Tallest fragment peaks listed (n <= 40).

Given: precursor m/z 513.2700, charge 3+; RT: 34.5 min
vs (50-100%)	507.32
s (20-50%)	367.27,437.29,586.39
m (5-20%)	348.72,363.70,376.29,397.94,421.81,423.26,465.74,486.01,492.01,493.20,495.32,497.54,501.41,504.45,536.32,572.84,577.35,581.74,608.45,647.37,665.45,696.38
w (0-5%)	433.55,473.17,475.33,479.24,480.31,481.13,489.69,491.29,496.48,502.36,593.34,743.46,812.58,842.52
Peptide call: (tmt)-HPM(ox)DFGTMK(tmt)
Certainty: 0.99
Competing matches: none close
Chemical formula: C62[13C]8H110N14[15N]2O18S2; Precursor mass error: +3.1 ppm; Intensity explained: 61%; Bond coverage: 6 of 8; Neutral mass: 1536.788 Da; Order taken from the database: P2-D4
Ion assignments: y1 (376.29); y2 (507.32); y3 (608.45); y4 (665.45); y5 (812.58); y8++ (586.39); b1 (367.27); b4++ (363.70); b5++ (437.29); b6++ (465.74); b8++ (581.74); y4-H2O (647.37); y5-H2O++ (397.94); y8-H2O++ (577.35); b3-H2O (593.34)

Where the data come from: The sample was obtained from Homo sapiens. Recorded for this sample: run type: fraction series; strain: Jurkat; material: cells; health: T-cell acute lymphoblastic leukemia cell line; time: 4 hours; tmt channels: vehicle (DMSO) x3, ALV1 1 µM, ALV2 1 µM; fraction: 11. The sample was digested using trypsin. Data were collected with CID fragmentation on Orbitrap Fusion Lumos. MS2 resolution: low (0.5 m/z tolerance).